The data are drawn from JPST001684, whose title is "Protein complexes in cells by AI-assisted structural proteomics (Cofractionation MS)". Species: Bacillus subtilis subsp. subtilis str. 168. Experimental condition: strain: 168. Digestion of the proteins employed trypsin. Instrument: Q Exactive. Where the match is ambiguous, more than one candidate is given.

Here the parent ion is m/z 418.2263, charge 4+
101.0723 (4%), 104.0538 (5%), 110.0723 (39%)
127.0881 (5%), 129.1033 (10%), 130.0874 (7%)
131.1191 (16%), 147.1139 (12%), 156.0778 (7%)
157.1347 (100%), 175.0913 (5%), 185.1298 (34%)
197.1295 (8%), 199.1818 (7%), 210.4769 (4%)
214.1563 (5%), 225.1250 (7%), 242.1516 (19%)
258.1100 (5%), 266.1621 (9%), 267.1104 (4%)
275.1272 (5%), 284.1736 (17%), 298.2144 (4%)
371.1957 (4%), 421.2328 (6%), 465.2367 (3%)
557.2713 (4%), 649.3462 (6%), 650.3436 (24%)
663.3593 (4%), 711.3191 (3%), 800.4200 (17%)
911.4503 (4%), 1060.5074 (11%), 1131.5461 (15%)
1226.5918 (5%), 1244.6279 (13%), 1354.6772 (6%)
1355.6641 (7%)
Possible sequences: {"ALLQLAMEHEIHHK": 0.99}
Chemical formula: C74H120N22O20S | Precursor error: -0.5 ppm | Explained intensity: 77% | Cleavages seen: 11 of 13 | Protein: Uncharacterized protein YjoA (yjoA, O34334) | Species: Bacillus subtilis | Order not fixed by the main ion series: A1-L2, E10-I11
Explained peaks: immonium Q at 101.0723; immonium M at 104.0538; immonium H at 110.0723; y1-H2O at 129.1033; y1-NH3 at 130.0874; y1 at 147.1139; a2 at 157.1347; b2 at 185.1298; int LQ-CO at 214.1563; int LQ at 242.1516; y2-H2O at 266.1621; int EH at 267.1104; int HH at 275.1272; y2 at 284.1736; b3 at 298.2144; y3 at 421.2328; y7++ at 465.2367; y9-H2O++ at 557.2713; y5 at 663.3593; y6 at 800.4200; y7-H2O at 911.4503; y8 at 1060.5074; y9 at 1131.5461; y10 at 1244.6279; y11-H2O at 1354.6772; y11-NH3 at 1355.6641